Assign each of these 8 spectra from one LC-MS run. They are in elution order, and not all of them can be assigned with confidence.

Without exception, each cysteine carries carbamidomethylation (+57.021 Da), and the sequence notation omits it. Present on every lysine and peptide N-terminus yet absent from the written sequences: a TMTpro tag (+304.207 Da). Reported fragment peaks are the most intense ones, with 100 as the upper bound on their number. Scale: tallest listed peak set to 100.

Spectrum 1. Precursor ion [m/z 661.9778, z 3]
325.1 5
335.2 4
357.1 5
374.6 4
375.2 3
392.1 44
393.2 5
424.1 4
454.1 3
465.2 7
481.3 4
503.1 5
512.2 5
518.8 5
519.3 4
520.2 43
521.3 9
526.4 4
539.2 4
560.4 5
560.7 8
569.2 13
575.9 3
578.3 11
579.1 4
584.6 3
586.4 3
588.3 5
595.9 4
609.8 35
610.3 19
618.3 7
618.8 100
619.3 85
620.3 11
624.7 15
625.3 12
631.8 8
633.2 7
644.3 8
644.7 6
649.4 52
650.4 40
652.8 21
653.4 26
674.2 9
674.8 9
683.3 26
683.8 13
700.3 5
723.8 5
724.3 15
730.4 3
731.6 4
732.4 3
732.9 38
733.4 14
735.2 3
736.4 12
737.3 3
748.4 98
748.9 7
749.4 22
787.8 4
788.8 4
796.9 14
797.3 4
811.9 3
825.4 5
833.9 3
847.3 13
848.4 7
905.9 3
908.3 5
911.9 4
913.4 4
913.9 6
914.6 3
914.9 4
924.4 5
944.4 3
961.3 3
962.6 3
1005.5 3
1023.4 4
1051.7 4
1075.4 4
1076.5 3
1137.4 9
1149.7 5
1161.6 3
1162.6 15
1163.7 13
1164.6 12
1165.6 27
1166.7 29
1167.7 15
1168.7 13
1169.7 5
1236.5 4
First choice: CLASN(deam)GDNVEVQGCR
Conf.: confident
Alternative assignments: none
Modifications: deamidation on N5; Bonds covered: 11 of 14; Taxon: Streptomyces formicae
Peak labels:
618.8	b9++
748.4	y6
619.3	y5
649.4	b3
392.1	y3
520.2	y4
732.9	b11++
609.8	b9-H2O++
683.3	b10++
624.7	y11++
796.9	b12++
847.3	y7
569.2	b8++
736.4	b4
620.3	y5 M+1
578.3	b2
674.2	b10-H2O++
521.3	y4 M+1
1137.4	b8
848.4	y7 M+1
465.2	b1
393.2	y3 M+1
825.4	b13++
512.2	b7++
579.1	b2 M+1
335.2	y2
481.3	y8++
1236.5	b9
730.4	y6-H2O
737.3	b4 M+1
1005.5	b7-H2O

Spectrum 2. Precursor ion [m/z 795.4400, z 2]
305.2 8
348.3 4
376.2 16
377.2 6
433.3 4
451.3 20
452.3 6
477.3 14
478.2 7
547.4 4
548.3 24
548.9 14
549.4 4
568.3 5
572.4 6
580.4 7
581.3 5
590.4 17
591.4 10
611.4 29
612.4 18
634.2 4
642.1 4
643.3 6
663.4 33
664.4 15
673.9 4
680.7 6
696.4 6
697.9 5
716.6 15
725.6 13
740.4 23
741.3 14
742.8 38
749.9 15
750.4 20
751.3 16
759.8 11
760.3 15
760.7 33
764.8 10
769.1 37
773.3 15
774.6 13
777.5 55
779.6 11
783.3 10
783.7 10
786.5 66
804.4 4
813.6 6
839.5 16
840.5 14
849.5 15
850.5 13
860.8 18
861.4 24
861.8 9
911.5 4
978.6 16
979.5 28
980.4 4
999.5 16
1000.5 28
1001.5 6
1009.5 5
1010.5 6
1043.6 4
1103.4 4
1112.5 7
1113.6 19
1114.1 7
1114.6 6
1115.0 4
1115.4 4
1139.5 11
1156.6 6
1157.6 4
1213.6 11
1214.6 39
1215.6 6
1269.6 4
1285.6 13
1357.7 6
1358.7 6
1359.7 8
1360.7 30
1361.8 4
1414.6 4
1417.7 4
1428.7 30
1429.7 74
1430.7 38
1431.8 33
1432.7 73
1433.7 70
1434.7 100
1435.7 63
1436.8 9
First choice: ATLCVECK picked at isotope +1
Conf.: fairly confident
Alternative assignments: none
Modifications: only the fixed ones; Bonds covered: 7 of 7; Taxon: Streptomyces formicae
Peak labels:
611.4	y2
740.4	y3
451.3	y1
750.4	b4
590.4	b3
839.5	y4
999.5	y5
978.6	b6
376.2	b1
849.5	b5
741.3	y3 M+1
477.3	b2
1213.6	y7
1112.5	y6
452.3	y1 M+1
377.2	b1 M+1
572.4	b3-H2O
348.3	a1
433.3	y1-H2O

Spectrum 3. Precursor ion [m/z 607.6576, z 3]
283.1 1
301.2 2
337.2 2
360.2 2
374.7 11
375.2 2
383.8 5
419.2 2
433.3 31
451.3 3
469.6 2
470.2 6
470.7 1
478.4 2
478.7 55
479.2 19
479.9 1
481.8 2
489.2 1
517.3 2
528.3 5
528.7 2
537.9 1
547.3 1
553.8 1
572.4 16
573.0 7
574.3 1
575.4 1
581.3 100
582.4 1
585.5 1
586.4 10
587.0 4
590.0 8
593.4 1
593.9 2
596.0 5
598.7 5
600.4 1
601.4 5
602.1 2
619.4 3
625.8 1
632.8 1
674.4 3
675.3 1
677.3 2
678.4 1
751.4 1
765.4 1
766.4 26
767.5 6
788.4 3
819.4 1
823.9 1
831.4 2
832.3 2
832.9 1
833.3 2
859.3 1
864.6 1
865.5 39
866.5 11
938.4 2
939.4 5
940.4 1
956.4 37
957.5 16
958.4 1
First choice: NISFVPANGQQ(deam)GQR
Conf.: tentative
Alternative assignments: NISFVPANGQ(deam)QGQR (doubtful); NISFVPAN(deam)GQQGQR (doubtful); NISFVPANGQQGQ(deam)R (doubtful)
Positional isomers that this scan does not fully resolve.
Taxon: Streptomyces formicae
Peak labels, assuming the first:
478.7	y9++
865.5	b5
956.4	y9
433.3	b5++
766.4	b4
957.5	y9 M+1
866.5	b5 M+1
767.5	b4 M+1
601.4	b3-H2O
939.4	y9-NH3
528.3	y10++
788.4	y7
674.4	y6
619.4	b3
940.4	y9-NH3 M+1
675.3	y6 M+1

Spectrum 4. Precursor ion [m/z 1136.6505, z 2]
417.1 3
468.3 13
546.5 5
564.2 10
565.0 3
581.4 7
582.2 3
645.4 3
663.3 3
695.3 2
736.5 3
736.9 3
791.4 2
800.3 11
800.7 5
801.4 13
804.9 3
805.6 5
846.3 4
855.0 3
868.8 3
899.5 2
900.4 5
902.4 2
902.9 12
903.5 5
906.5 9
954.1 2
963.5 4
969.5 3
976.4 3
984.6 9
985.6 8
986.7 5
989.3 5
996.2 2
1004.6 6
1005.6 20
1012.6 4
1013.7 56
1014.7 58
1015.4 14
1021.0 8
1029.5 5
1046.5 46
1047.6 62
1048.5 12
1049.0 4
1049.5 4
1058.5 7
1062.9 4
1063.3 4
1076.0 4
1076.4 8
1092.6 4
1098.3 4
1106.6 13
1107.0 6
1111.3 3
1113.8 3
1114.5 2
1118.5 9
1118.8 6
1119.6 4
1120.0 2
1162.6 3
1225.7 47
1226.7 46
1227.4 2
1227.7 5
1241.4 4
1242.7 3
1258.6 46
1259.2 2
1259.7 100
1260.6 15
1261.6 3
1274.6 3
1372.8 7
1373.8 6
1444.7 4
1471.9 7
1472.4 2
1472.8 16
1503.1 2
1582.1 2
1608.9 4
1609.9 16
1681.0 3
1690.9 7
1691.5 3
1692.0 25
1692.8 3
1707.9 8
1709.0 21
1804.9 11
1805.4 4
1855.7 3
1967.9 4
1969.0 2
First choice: YIKPDFVHVFANGR picked at isotope +1
Conf.: confident
Alternative assignments: none
Modifications: only the fixed ones; Bonds covered: 8 of 13
Peak labels:
1013.7	b3
1225.7	b5
1046.5	y9
1226.7	b5 M+1
1258.6	y11
468.3	b1
902.9	y13++
800.3	y7
564.2	y5
1707.9	b9
1372.8	b6
1471.9	b7
1373.8	b6 M+1
1029.5	y9-NH3
1608.9	b8
663.3	y6
417.1	y4
899.5	y8

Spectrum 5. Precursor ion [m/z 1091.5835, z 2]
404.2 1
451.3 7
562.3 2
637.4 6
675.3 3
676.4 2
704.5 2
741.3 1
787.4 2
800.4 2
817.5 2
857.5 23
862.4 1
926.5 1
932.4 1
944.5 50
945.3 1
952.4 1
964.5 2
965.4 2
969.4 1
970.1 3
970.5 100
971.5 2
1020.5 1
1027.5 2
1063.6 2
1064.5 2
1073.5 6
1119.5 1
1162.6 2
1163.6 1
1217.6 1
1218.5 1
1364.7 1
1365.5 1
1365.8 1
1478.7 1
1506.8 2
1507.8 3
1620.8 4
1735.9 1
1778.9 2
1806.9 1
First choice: AADAALFVVSAADGVDGATR picked at isotope +1
Conf.: fairly confident
Alternative assignments: none
Modifications: only the fixed ones; Bonds covered: 6 of 19; Taxon: Streptomyces formicae
Peak labels:
675.3	y7
562.3	b3
800.4	b6-NH3
817.5	b6
1063.6	b8
964.5	b7
1506.8	b13
404.2	y4

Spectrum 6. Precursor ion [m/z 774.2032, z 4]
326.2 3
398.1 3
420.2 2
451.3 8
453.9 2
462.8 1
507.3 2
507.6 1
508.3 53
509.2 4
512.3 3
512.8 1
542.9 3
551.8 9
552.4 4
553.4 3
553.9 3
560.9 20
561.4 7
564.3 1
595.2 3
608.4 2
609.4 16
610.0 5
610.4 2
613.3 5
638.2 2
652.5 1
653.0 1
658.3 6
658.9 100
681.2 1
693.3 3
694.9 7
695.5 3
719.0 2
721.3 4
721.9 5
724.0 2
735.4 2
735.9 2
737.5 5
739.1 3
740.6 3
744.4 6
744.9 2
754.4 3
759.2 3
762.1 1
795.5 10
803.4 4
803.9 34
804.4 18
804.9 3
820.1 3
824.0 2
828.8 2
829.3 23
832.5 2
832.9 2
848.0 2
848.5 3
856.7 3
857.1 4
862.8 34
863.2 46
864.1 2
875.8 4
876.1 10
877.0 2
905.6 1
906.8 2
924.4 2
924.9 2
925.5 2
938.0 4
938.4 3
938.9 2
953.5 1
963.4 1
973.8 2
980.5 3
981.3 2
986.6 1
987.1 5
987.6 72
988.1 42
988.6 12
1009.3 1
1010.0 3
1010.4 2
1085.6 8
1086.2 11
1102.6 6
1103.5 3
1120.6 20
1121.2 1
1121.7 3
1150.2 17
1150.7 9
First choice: N(deam)GKPVLGLFAPGNVPVEWTGK
Conf.: confident
Alternative assignments: none
Modifications: deamidation on N1; Bonds covered: 8 of 20; Taxon: Streptomyces formicae
Peak labels:
987.6	b14++
508.3	y2
803.9	b10++
560.9	y7++
1120.6	y7
1150.2	b17++
609.4	y3
795.5	y4
451.3	y1
1085.6	b16++
744.4	y11++
509.2	y2 M+1
938.0	b13++

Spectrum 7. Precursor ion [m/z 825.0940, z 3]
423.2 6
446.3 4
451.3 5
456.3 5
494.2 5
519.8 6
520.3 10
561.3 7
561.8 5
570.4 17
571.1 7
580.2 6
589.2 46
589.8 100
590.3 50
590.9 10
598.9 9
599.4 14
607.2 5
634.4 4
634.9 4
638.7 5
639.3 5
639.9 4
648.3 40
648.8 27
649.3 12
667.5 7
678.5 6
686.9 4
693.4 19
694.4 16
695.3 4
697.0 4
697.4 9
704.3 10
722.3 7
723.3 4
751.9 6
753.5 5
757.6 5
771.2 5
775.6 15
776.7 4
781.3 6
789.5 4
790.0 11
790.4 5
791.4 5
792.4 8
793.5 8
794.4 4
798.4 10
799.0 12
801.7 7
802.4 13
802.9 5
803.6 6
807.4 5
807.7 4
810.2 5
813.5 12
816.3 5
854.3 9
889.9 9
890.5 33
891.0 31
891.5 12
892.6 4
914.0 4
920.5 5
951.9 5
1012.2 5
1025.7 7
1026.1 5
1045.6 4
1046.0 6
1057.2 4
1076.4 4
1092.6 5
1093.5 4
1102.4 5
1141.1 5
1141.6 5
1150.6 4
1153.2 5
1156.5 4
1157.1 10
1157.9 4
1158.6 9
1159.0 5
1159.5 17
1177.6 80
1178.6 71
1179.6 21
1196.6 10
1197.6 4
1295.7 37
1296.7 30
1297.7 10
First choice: VIMQDFTGVPCVVDLATM(ox)R picked at isotope +1
Conf.: confident
Alternative assignments: none
Modifications: oxidation on M18; Bonds covered: 7 of 18
Peak labels:
1177.6	y10
1178.6	y10 M+1
590.3	y5-NH3
589.2	y10++
1295.7	b9
1296.7	b9 M+1
648.8	b9++
570.4	b7++
1159.5	y10-H2O
1196.6	b8
704.3	y6-H2O
598.9	b8++
667.5	y12++
722.3	y6
423.2	y3
920.5	y8
494.2	y4
1197.6	b8 M+1
723.3	y6 M+1

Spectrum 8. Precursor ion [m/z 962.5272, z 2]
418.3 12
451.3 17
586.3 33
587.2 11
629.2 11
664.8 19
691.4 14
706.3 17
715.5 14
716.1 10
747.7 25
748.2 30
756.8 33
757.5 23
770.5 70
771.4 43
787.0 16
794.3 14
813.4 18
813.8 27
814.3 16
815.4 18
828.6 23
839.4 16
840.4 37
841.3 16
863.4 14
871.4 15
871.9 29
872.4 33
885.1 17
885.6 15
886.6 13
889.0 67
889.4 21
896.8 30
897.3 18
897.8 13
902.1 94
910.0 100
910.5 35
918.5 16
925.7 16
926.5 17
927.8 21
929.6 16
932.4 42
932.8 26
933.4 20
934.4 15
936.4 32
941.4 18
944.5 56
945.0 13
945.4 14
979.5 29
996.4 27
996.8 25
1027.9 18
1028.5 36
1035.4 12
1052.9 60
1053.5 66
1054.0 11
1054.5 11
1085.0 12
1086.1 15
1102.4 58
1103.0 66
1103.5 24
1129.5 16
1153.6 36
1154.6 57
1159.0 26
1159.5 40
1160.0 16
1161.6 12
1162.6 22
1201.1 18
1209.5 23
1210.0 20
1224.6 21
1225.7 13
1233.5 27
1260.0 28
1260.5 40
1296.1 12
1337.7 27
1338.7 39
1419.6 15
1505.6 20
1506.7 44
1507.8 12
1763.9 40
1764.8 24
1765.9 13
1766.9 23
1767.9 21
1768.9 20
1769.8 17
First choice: LSWAYLDALPQWR picked at isotope +1
Conf.: leaning
Alternative assignments: none
Peak labels:
770.5	y6
771.4	y6 M+1
1153.6	b7
586.3	y4
1337.7	b9
1224.6	b8
1505.6	y12
925.7	b5
885.6	y7
691.4	b3
1225.7	b8 M+1
418.3	b1
1161.6	y9
587.2	y4 M+1

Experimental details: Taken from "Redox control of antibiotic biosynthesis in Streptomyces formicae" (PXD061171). Species sampled: Streptomyces formicae. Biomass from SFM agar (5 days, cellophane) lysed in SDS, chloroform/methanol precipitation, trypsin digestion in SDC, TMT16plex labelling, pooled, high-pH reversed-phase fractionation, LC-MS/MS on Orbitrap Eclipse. Conditions of this sample: material: whole-cell biomass; medium: SFM agar; time: 5 days growth. The proteins were cleaved with trypsin. Acquired on Orbitrap Eclipse with CID. Low-resolution MS/MS; allow 0.5 m/z on fragment masses.